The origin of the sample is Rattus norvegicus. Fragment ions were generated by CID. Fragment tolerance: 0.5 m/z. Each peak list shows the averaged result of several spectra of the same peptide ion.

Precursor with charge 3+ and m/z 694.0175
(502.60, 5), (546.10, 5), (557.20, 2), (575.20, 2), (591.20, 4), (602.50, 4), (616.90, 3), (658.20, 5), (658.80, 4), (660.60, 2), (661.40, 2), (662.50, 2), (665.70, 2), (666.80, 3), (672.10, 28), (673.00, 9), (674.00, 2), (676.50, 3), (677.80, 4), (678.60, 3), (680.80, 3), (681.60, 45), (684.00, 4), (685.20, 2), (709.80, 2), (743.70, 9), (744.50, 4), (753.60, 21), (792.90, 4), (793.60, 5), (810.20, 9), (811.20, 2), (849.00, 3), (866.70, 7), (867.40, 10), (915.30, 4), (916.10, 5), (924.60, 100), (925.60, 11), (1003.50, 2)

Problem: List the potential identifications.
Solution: TMNDLSSQLSPLDLHPSPK
How sure: 99%
Other contenders: n/a

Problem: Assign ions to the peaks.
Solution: 557.20 = b5-H2O, 575.20 = b5, 602.50 = y11^2, 753.60 = y14^2, 810.20 = y15^2, 867.40 = y16^2, 924.60 = y17^2, 1003.50 = y9

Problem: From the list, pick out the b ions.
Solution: b5.

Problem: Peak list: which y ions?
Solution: y9, y11, y14, y15, y16 and y17.

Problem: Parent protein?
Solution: Utrophin (Utrn, G3V7L1), residues 2738 to 2756.

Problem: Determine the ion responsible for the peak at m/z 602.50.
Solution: The peak at m/z 602.50 is assigned to y11^2, which represents the last 11 residues (LSPLDLHPSPK), charge 2+.